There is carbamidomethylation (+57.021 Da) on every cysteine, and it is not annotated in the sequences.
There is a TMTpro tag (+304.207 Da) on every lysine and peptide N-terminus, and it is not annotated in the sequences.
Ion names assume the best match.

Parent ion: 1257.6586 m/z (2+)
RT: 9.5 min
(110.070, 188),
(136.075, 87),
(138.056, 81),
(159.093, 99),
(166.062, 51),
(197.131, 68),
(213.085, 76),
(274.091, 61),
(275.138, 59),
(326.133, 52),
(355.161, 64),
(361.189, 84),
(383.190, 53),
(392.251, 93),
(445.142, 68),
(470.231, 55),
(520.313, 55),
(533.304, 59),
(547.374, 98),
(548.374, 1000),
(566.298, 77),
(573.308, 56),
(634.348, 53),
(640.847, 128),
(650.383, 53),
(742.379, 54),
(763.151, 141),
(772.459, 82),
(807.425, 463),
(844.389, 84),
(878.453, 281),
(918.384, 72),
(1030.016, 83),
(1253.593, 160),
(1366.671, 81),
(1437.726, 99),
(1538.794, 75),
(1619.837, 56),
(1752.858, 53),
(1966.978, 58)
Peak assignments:
548.374 y2
520.313 b2
807.425 b5
878.453 b6
1253.593 b9
1366.671 b10
1437.726 b11
1538.794 b12
1752.858 b14
1966.978 b16
1619.837 b13-H2O
136.075 Imm-Y
Top candidate: NTGTEAPDYLATVDVDPK
Estimated probability: 0.99
Chemical formula: C98[13C]14H178N22[15N]4O38
Theoretical neutral mass: 2513.3146 Da
Mass error: -4.8 ppm
Intensity explained: 53%
Protein: Methanethiol oxidase (SELENBP1, Q13228)
Position in protein: 35-52
Order not shown by the fragments: N1-T2, G3-E5, P7-Y9, V13-D14, V15-D16, P17-K18

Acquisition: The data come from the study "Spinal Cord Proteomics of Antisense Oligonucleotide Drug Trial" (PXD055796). Derived from Homo sapiens. Recorded for this sample: run type: fraction series; material: spinal cord tissue; extract: high-pH reversed-phase peptide fraction; fraction: 56. Protease for the digest: trypsin. The instrument in this experiment was Orbitrap Astral; ions were fragmented by HCD.